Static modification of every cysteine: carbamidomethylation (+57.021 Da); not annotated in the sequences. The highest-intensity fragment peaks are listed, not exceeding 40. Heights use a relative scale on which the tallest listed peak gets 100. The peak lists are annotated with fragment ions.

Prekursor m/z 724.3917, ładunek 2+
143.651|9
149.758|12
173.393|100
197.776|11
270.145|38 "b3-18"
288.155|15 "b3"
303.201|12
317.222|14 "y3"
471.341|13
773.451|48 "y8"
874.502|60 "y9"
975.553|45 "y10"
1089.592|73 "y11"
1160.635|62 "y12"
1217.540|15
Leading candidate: TSVANTTGTQAVAVK
Probability: 0.90
Chemical formula: C60H106N18O23
Cleavages seen: 6 of 14
Source protein: IgGFc-binding protein N-terminal domain-containing protein (FEAC_00790, A0A0D8FYY6)
Location: 300-314
Specificity: one end was not made by the enzyme
Residues whose order the peaks leave open: T1-V3, G8-V12, A13-K15

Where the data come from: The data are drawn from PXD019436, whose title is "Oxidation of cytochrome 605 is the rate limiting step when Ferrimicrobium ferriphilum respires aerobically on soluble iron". Taxon: Ferrimicrobium acidiphilum DSM 19497. Enzyme: trypsin. Instrument = Orbitrap Fusion; fragmentation = HCD.